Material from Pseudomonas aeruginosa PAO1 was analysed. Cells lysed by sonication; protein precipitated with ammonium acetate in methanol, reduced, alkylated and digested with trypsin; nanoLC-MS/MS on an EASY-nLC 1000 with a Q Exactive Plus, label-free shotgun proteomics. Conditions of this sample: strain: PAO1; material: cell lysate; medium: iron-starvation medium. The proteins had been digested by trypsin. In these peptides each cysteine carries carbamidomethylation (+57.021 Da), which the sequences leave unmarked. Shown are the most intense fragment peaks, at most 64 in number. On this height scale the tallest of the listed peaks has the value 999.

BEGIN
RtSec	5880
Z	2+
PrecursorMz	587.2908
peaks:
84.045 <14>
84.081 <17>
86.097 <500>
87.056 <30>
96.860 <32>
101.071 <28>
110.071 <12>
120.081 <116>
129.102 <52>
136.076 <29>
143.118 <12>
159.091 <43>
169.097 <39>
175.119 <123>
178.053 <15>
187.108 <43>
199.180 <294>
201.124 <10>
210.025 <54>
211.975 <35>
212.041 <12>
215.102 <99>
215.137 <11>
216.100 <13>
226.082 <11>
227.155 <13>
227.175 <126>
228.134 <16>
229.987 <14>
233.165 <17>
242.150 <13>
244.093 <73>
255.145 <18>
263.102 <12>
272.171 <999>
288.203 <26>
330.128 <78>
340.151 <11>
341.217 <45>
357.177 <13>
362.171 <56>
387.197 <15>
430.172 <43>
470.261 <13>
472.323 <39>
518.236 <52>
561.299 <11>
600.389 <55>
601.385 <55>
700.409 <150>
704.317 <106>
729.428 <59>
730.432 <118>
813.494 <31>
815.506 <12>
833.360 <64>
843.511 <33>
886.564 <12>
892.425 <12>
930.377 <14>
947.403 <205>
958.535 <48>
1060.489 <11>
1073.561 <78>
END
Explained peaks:
ion	m/z
y1	175.119
y2	272.171
y3	387.197
y4	518.236
y5	704.317
y6	833.360
y7	947.403
y8	1060.489
b2	227.175
b3	341.217
b4	470.261
y2-NH3	255.145
y7-NH3	930.377
a2	199.180
internal NE-H2O	226.082
internal LN	228.134
internal NE	244.093
internal LNE	357.177
internal NEW	430.172
Imm-E-H2O	84.045
Imm-L/I	86.097
Imm-N	87.056
Imm-W	159.091
Suggested sequence: LLNEWMDPR
Chance of being right: 0.99
PTMs: none
Molecular formula: C52H80N14O15S
Calculated monoisotopic mass: 1172.5648 Da
Share of listed intensity explained: 64%
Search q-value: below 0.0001
Observed mass: 1172.567 Da